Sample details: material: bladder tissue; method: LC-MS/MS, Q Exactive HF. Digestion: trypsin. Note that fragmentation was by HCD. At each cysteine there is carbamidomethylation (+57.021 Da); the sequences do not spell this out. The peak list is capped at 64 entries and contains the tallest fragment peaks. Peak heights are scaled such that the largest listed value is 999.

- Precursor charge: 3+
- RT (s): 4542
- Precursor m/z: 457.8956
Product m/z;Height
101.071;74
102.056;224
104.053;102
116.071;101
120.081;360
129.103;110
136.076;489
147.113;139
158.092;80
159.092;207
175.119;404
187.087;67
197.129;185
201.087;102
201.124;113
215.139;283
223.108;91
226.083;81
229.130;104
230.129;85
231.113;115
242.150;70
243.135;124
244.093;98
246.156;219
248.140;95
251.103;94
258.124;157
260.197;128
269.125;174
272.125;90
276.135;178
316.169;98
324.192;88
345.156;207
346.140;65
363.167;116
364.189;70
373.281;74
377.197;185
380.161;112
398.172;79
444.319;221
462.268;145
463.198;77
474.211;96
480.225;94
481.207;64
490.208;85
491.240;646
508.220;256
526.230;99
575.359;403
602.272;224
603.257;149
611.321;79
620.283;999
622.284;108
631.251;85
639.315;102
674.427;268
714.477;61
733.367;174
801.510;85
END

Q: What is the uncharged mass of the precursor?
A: Multiplying (m/z − 1.00728) by 3 gives a neutral mass of 1370.665 Da.

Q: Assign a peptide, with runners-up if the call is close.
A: QFSYLIENMAR
How sure: 0.99

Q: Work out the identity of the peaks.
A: y1 +R = 175.119, y2 +A = 246.156, y3 +M = 377.197, y4 +N = 491.240, y5 +E = 620.283, y6 +I = 733.367, b2 +QF = 276.135, b3 +S = 363.167, b4 +Y = 526.230, b5 +L = 639.315, y1-NH3 = 158.092, y2-NH3 = 229.130, y4-NH3 = 474.211, y5-H2O = 602.272, y5-NH3 = 603.257, b2-H2O = 258.124, b3-H2O = 345.156, b3-NH3 = 346.140, b4-H2O = 508.220, b5-NH3 = 622.284, a1 = 101.071, a2 = 248.140, a5 = 611.321, internal IE-CO = 215.139, internal SY-CO = 223.108, internal EN-H2O = 226.083, internal IE = 243.135, internal EN = 244.093, internal SY = 251.103, internal SYL = 364.189, internal FSY-H2O = 380.161, internal FSY = 398.172, imm(E) = 102.056, imm(M) = 104.053, imm(F) = 120.081, imm(Y) = 136.076

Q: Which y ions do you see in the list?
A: y1, y2, y3, y4, y5 and y6.

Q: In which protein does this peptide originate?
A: Small ribosomal subunit protein uS2m (MRPS2, Q9Y399), residues 150 to 160.